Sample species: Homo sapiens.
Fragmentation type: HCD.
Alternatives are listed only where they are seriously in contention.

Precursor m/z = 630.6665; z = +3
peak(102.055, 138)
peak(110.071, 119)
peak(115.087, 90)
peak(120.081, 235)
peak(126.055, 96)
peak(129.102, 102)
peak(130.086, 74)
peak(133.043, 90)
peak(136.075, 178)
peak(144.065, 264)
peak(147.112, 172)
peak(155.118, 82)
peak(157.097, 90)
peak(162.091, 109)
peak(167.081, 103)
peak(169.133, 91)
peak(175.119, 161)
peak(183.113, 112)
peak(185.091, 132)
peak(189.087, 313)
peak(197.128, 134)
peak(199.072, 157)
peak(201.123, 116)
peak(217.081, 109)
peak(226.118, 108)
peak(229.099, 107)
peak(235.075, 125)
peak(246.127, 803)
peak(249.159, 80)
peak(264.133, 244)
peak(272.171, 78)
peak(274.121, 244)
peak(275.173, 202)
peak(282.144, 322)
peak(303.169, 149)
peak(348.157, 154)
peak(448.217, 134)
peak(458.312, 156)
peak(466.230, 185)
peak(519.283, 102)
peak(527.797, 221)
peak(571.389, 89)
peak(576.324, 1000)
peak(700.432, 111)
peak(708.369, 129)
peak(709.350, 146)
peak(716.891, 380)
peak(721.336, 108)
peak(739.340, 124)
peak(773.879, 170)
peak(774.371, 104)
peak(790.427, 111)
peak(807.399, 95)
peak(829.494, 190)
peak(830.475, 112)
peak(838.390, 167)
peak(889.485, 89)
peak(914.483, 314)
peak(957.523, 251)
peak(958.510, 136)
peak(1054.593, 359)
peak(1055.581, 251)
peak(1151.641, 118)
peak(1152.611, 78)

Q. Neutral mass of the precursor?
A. The m/z less the proton mass (1.00728), all multiplied by 3, is 1888.978 Da.

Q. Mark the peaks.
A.
175.119 → y1
458.312 → y4
571.389 → y5
700.432 → y6
957.523 → y8
1054.593 → y9
527.797 → y9++
1151.641 → y10
576.324 → y10++
716.891 → y13++
274.121 → b2
739.340 → b7
519.283 → y9-NH3++
708.369 → y13-NH3++
721.336 → b7-H2O
133.043 → a1
246.127 → a2
157.097 → internal PS-CO
167.081 → internal PS-H2O
185.091 → internal PS
226.118 → internal PQ
264.133 → internal PSP-H2O
282.144 → internal PSP
466.230 → internal PSPPS
102.055 → imm(E)

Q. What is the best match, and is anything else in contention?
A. C(+57.02)LPSPPSPPQEEIGLIR - 0.99